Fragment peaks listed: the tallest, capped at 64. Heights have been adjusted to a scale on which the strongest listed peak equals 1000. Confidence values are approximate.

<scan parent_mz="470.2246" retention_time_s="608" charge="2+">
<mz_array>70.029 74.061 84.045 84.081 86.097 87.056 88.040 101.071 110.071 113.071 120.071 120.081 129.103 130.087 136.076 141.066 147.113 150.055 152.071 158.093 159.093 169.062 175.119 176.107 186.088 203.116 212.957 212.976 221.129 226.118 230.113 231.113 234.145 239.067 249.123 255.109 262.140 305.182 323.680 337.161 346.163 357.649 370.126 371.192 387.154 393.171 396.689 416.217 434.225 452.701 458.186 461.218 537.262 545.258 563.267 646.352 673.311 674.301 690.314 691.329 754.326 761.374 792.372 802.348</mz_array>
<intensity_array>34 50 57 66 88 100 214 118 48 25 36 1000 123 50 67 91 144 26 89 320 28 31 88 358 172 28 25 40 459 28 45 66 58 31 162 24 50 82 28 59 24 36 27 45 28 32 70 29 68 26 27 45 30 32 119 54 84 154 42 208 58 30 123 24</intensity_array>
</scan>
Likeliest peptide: FTQEEASK
Confidence in the match: 99%
Molecular formula: C40H62N10O16 | Precursor mass error: +0.1 ppm | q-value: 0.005 | Source protein: Delta(3,5)-Delta(2,4)-dienoyl-CoA isomerase, mitochondrial (ECH1, A0A3Q1LZE5) | Protein's organism: Bos taurus | Specificity: one end was not made by the enzyme | Order not fixed by the main ion series: none
Peak labels: y1 at 147.113; y2 at 234.145; y3 at 305.182; y4 at 434.225; y5 at 563.267; y6 at 691.329; y6++ at 346.163; y7 at 792.372; y7++ at 396.689; b2 at 249.123; y1-H2O at 129.103; y1-NH3 at 130.087; y4-H2O at 416.217; y5-H2O at 545.258; y6-H2O at 673.311; y6-NH3 at 674.301; y6-H2O++ at 337.161; b2-H2O at 231.113; a2 at 221.129; p-H2O++ at 461.218; int(TQ) at 230.113; int(QEE) at 387.154; int(QEEA) at 458.186; T immonium at 74.061; E-H2O immonium at 84.045; K-NH3 immonium at 84.081; Q immonium at 101.071; F immonium at 120.081

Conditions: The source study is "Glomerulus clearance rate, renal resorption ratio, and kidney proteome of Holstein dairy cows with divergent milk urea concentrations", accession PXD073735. Sample from Bos taurus. Experimental condition: strain: German Holstein; material: kidney cortex and medulla; medium: total mixed ration, 15% crude protein. Digestion of the proteins employed trypsin. Spectra were acquired on Q Exactive HF.